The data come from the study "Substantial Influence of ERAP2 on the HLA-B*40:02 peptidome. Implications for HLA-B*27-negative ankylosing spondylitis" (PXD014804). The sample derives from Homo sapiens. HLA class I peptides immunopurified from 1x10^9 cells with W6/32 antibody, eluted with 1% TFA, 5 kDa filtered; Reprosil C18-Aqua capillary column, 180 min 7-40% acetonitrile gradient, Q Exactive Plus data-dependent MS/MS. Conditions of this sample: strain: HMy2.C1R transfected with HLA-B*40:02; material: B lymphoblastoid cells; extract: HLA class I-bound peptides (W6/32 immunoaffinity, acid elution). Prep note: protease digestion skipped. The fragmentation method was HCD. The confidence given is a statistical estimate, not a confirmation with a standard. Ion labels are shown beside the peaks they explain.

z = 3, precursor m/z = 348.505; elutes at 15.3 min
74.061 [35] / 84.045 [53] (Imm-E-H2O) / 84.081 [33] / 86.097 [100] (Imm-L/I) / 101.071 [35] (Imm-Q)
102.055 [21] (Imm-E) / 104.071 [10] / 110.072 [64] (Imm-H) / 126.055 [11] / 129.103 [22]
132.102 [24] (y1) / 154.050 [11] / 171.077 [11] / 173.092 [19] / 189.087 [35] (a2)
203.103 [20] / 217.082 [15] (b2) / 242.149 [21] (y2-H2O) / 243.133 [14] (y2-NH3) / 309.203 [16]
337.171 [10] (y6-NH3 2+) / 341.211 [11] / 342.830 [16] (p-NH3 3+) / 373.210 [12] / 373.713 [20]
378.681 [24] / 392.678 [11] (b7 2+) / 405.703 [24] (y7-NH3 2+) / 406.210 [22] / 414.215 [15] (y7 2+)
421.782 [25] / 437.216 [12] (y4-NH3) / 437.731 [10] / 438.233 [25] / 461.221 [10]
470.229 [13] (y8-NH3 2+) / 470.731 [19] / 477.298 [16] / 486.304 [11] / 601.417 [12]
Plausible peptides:
- SEHHVGHQL (90%)
Formula: C44H66N16O14
Bond coverage: 3 of 8
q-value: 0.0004
Species: Homo sapiens
Neutral mass: 1042.493 Da
Residues whose order the peaks leave open: S1-E2, H3-H7